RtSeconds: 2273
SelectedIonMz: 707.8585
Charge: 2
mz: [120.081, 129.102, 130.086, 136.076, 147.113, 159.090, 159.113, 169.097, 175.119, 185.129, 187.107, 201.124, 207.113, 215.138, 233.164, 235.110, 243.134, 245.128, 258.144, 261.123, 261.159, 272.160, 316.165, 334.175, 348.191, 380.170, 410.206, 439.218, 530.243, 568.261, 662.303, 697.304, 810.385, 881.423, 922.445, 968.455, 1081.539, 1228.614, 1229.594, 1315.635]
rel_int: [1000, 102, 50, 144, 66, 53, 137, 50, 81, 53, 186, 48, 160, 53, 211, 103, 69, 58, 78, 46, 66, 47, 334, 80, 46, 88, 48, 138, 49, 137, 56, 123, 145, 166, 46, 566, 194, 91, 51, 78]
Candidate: VSFLSALEEYT[Formyl]K
Confidence in the match: probable, 90%
Modified residues: formylation on T11; Molecular formula: C65H99N13O22; Theoretical neutral mass: 1413.7028 Da; Bonds covered: 10 of 11; Protein: Apolipoprotein A-I (APOA1, P02647); Protein positions: 251-262; Precursor neutral mass: 1413.702 Da
Explained peaks:
120.081 imm. F
129.102 y1-H2O
130.086 y1-NH3
136.076 imm. Y
147.113 y1
159.113 a2
169.097 b2-H2O
185.129 internal AL
187.107 b2
201.124 internal LS
215.138 internal LE-CO
233.164 internal FL-CO
243.134 internal LE
258.144 y2-H2O
261.159 internal FL
272.160 internal LSA
316.165 b3-H2O
334.175 b3
348.191 internal SFL
439.218 y3
568.261 y4
697.304 y5
810.385 y6
881.423 y7
968.455 y8
1081.539 y9
1228.614 y10
1315.635 y11

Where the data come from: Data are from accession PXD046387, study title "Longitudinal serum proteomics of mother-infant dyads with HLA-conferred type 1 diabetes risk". Sample species: Homo sapiens. The sample: material: cord blood serum; clinical group: HLA-conferred type 1 diabetes risk; time: birth. The peptides come from proteins digested with trypsin. Tandem mass spectra were obtained on Q Exactive HF by means of HCD fragmentation.